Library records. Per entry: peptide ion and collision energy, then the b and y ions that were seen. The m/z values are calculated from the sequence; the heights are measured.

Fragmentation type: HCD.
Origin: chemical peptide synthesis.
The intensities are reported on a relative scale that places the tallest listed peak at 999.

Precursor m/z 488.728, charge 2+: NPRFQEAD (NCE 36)
134.045 (840) [y1]
205.082 (395) [y2]
212.103 (48) [b2]
258.140 (36) [b4^2]
322.169 (124) [b5^2]
368.204 (258) [b3]
386.690 (55) [b6^2]
515.273 (375) [b4]
643.331 (720) [b5]
765.353 (70) [y6]
772.374 (999) [b6]
843.411 (64) [b7]
862.405 (102) [y7]

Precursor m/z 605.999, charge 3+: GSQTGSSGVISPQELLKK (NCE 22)
145.061 (126) [b2]
147.113 (88) [y1]
273.119 (101) [b3]
374.167 (212) [b4]
428.269 (47) [y7^2]
431.188 (31) [b5]
471.785 (92) [y8^2]
528.327 (167) [y9^2]
649.888 (88) [y12^2]
693.404 (183) [y13^2]
721.914 (848) [y14^2]
772.438 (999) [y15^2]
836.467 (155) [y16^2]
855.530 (79) [y7]
942.562 (86) [y8]

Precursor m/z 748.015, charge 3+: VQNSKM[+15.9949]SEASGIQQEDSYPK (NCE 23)
147.113 (38) [y1]
228.134 (292) [b2]
244.166 (733) [y2]
342.177 (42) [b3]
396.189 (11) [b7^2]
407.229 (162) [y3]
429.209 (20) [b4]
433.698 (61) [y7^2]
460.711 (109) [b8^2]
494.261 (111) [y4]
496.229 (198) [b9^2]
497.727 (386) [y8^2]
539.745 (200) [b10^2]
554.269 (167) [y9^2]
568.256 (538) [b11^2]
582.780 (162) [y10^2]
609.288 (166) [y5]
624.798 (578) [b12^2]
626.296 (252) [y11^2]
661.815 (116) [y12^2]
688.827 (375) [b13^2]
704.340 (35) [b6]
726.336 (13) [y13^2]
738.330 (370) [y6]
752.857 (242) [b14^2]
769.852 (16) [y14^2]
817.378 (109) [b15^2]
866.389 (667) [y7]
874.891 (82) [b16^2]
907.417 (18) [y16^2]
918.407 (126) [b17^2]
920.414 (103) [b8]
950.933 (43) [y17^2]
991.451 (390) [b9]
994.448 (999) [y8]
999.939 (346) [b18^2]
1007.955 (449) [y18^2]
1071.984 (20) [y19^2]
1078.483 (154) [b10]
1107.532 (93) [y9]
1135.505 (278) [b11]
1164.553 (186) [y10]
1248.589 (216) [b12]
1251.585 (114) [y11]
1322.622 (39) [y12]
1376.647 (24) [b13]

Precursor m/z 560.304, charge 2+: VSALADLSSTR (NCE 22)
175.119 (19) [y1]
187.108 (267) [b2]
258.145 (319) [b3]
276.167 (35) [y2]
363.199 (158) [y3]
371.229 (290) [b4]
375.193 (4) [y7^2]
431.735 (67) [y8^2]
442.266 (208) [b5]
450.231 (345) [y4]
467.254 (237) [y9^2]
510.770 (110) [y10^2]
557.293 (94) [b6]
563.315 (198) [y5]
670.377 (84) [b7]
678.342 (636) [y6]
749.379 (999) [y7]
757.409 (34) [b8]
844.441 (7) [b9]
862.463 (293) [y8]
933.500 (323) [y9]
945.489 (2) [b10]
1020.532 (143) [y10]

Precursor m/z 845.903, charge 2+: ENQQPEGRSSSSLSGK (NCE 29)
147.113 (211) [y1]
291.166 (394) [y3]
372.151 (214) [b3]
404.250 (165) [y4]
500.210 (170) [b4]
596.302 (187) [y12^2]
781.382 (279) [y15^2]
965.501 (154) [y10]
1191.596 (999) [y12]
1319.655 (142) [y13]
1400.640 (188) [b13]
1487.672 (161) [b14]
1544.694 (160) [b15]

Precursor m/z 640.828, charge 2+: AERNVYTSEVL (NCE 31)
132.102 (75) [y1]
201.087 (9) [b2]
231.170 (160) [y2]
357.188 (12) [b3]
367.185 (15) [b6^2]
417.709 (46) [b7^2]
461.225 (27) [b8^2]
471.231 (23) [b4]
525.746 (30) [b9^2]
570.299 (110) [b5]
575.280 (11) [b10^2]
733.363 (196) [b6]
834.410 (176) [b7]
921.442 (154) [b8]
1050.485 (999) [b9]
1149.553 (80) [b10]

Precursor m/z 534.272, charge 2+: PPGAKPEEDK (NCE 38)
147.113 (241) [y1]
195.113 (64) [b2]
262.140 (239) [y2]
323.171 (64) [b4]
391.182 (86) [y3]
437.219 (48) [y8^2]
451.266 (160) [b5]
461.219 (66) [b9^2]
485.746 (999) [y9^2]
617.278 (653) [y5]
677.362 (26) [b7]
745.373 (100) [y6]
806.404 (66) [b8]
816.410 (49) [y7]
873.431 (295) [y8]
921.431 (71) [b9]
970.484 (409) [y9]

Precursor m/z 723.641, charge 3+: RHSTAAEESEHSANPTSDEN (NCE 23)
133.061 (184) [y1]
262.103 (60) [y2]
312.664 (41) [b6^2]
377.130 (50) [y3]
464.162 (70) [y4]
644.258 (61) [y12^2]
662.263 (261) [y6]
697.308 (132) [b13^2]
754.330 (999) [b14^2]
802.856 (76) [b15^2]
853.380 (387) [b16^2]
896.896 (145) [b17^2]
954.409 (323) [b18^2]
1018.931 (344) [b19^2]
1098.481 (37) [b10]

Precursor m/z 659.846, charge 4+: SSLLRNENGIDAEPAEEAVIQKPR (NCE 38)
175.071 (166) [b2]
175.119 (273) [y1]
272.172 (429) [y2]
288.155 (99) [b3]
321.208 (39) [y5^2]
400.267 (266) [y3]
406.261 (32) [y7^2]
413.235 (133) [y11^3]
470.782 (41) [y8^2]
486.249 (106) [b9^2]
528.325 (460) [y4]
535.304 (126) [y9^2]
557.341 (99) [b5]
570.822 (176) [y10^2]
600.304 (45) [b11^2]
619.349 (999) [y11^2]
641.409 (702) [y5]
671.383 (41) [b6]
719.388 (44) [y13^2]
740.478 (364) [y6]
776.902 (78) [y14^2]
800.426 (164) [b7]
811.515 (523) [y7]
913.432 (36) [b17^2]
914.469 (129) [b8]
940.557 (377) [y8]
971.490 (581) [b9]
1069.600 (317) [y9]
1084.575 (56) [b10]
1140.637 (219) [y10]
1199.601 (81) [b11]
1237.690 (330) [y11]

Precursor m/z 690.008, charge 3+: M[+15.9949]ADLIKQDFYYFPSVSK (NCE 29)
147.113 (79) [y1]
219.080 (181) [b2]
234.145 (166) [y2]
259.153 (53) [y5^2]
332.687 (46) [y6^2]
333.213 (63) [y3]
334.107 (228) [b3]
414.219 (13) [y7^2]
420.245 (66) [y4]
447.191 (179) [b4]
466.231 (133) [b8^2]
495.750 (18) [y8^2]
517.298 (999) [y5]
539.766 (50) [b9^2]
560.275 (153) [b5]
621.297 (43) [b10^2]
664.366 (566) [y6]
688.370 (27) [b6]
702.829 (18) [b11^2]
754.875 (109) [y12^2]
811.417 (55) [y13^2]
816.428 (17) [b7]
827.430 (622) [y7]
867.959 (46) [y14^2]
925.472 (97) [y15^2]
931.455 (175) [b8]
960.991 (55) [y16^2]
990.493 (287) [y8]
1078.524 (171) [b9]
1137.562 (85) [y9]
1241.587 (78) [b10]
1252.589 (61) [y10]
1380.647 (55) [y11]
1404.650 (18) [b11]
1508.742 (18) [y12]

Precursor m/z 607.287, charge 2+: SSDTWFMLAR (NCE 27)
175.071 (116) [b2]
175.119 (100) [y1]
246.156 (125) [y2]
290.098 (108) [b3]
359.240 (116) [y3]
391.146 (152) [b4]
490.281 (276) [y4]
577.225 (85) [b5]
637.349 (999) [y5]
823.428 (497) [y6]
924.476 (227) [y7]
1039.503 (192) [y8]

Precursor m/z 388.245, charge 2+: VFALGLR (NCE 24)
175.119 (19) [y1]
229.658 (1) [y4^2]
247.144 (244) [b2]
265.176 (3) [y5^2]
288.203 (8) [y2]
318.181 (87) [b3]
338.711 (42) [y6^2]
345.224 (128) [y3]
431.265 (5) [b4]
458.309 (188) [y4]
529.346 (999) [y5]
676.414 (268) [y6]

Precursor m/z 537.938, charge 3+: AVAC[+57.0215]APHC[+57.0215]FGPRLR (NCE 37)
171.113 (457) [b2]
175.119 (247) [y1]
242.150 (99) [b3]
271.182 (9) [y4^2]
288.203 (41) [y2]
402.181 (15) [b4]
453.242 (100) [y7^2]
521.772 (278) [y8^2]
541.357 (18) [y4]
570.298 (999) [y9^2]
598.378 (48) [y5]
605.817 (443) [y10^2]
685.832 (401) [y11^2]
721.351 (874) [y12^2]
745.447 (62) [y6]
770.885 (24) [y13^2]
905.477 (95) [y7]
1042.536 (22) [y8]
1139.589 (31) [y9]

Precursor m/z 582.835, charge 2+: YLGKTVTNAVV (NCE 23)
118.086 (49) [y1]
217.155 (172) [y2]
277.155 (162) [b2]
288.192 (7) [y3]
334.176 (10) [b3]
439.243 (104) [b8^2]
462.271 (22) [b4]
474.761 (999) [b9^2]
501.303 (10) [y10^2]
503.282 (16) [y5]
524.295 (216) [b10^2]
563.319 (8) [b5]
662.387 (54) [b6]
763.435 (33) [b7]
877.478 (65) [b8]
888.515 (173) [y9]
948.515 (963) [b9]
1001.599 (7) [y10]
1047.583 (101) [b10]